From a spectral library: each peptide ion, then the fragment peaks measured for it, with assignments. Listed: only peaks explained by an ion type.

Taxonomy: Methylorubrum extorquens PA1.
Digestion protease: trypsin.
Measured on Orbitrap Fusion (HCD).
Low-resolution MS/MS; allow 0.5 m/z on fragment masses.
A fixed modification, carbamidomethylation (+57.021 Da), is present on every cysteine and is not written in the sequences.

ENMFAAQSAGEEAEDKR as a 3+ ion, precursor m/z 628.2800
120.2 : 15 <F immonium>
175.1 : 16 <y1+>
226.2 : 24 <b2-H2O+>
244.0 : 33 <b2+>
303.2 : 54 <y2+>
357.1 : 39 <b3-H2O+>
400.3 : 12 <y3-H2O+>
502.8 : 13 <y9++>
504.3 : 15 <b10++>
546.6 : 39 <y10++>
610.3 : 30 <y11++>
618.3 : 20 <y5+>
646.1 : 100 <y12++>
681.5 : 99 <y13++>
754.9 : 64 <y14++>
933.4 : 43 <y8+>
934.5 : 13 <y8+ 13C>
1004.5 : 19 <y9+>
1091.6 : 29 <y10+>
1092.6 : 13 <y10+ 13C>
Confidence in the match: confident, 99%

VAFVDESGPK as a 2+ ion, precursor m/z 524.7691
120.2 : 73 <F immonium>
129.2 : 25 <y1-H2O+>
143.2 : 80 <a2+>
147.2 : 32 <y1+>
171.0 : 99 <b2+>
318.2 : 23 <b3+>
388.1 : 19 <y4+>
439.9 : 27 <y8++>
515.6 : 29 <p-H2O++>
517.1 : 42 <y5+>
632.3 : 100 <y6+>
633.3 : 25 <y6+ 13C>
731.4 : 87 <y7+>
732.3 : 25 <y7+ 13C>
878.5 : 96 <y8+>
879.5 : 32 <y8+ 13C>
949.5 : 19 <y9+>
Confidence in the match: confident, 99%

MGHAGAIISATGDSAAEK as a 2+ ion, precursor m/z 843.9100
326.1 : 78 <b3+>
369.2 : 28 <a4+>
397.2 : 37 <b4+>
505.4 : 47 <y5+>
506.4 : 17 <y5+ 13C>
507.3 : 18 <b6-H2O+>
525.1 : 55 <b6+>
638.4 : 73 <b7+>
639.5 : 16 <b7+ 13C>
677.5 : 18 <y7+>
750.2 : 100 <y16++>
778.5 : 22 <y8+>
835.4 : 56 <p-H2O++>
838.4 : 19 <b9+>
849.6 : 26 <y9+>
936.6 : 70 <y10+>
937.5 : 42 <y10+ 13C>
1010.5 : 18 <b11+>
1049.6 : 54 <y11+>
1050.6 : 46 <y11+ 13C>
1162.7 : 33 <y12+>
1233.8 : 20 <y13+>
1290.8 : 36 <y14+>
1361.8 : 20 <y15+>
Confidence in the match: confident, 99%

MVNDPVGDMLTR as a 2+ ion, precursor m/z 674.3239
158.1 : 17 <y1-NH3+>
203.1 : 80 <a2+>
214.1 : 4 <b2-NH3+>
231.1 : 57 <b2+>
276.1 : 5 <y2+>
345.1 : 14 <b3+>
444.7 : 37 <y8++>
460.2 : 29 <b4+>
461.3 : 4 <b4+ 13C>
520.3 : 15 <y4+>
521.3 : 3 <y4+ 13C>
635.3 : 8 <y5+>
636.3 : 4 <y5+ 13C>
656.4 : 5 <b6+>
692.4 : 37 <y6+>
693.5 : 5 <y6+ 13C>
791.5 : 16 <y7+>
888.5 : 100 <y8+>
889.5 : 36 <y8+ 13C>
1003.6 : 12 <y9+>
1100.6 : 6 <y10-NH3+>
1117.5 : 23 <y10+>
1118.6 : 8 <y10+ 13C>
Confidence in the match: confident, 99%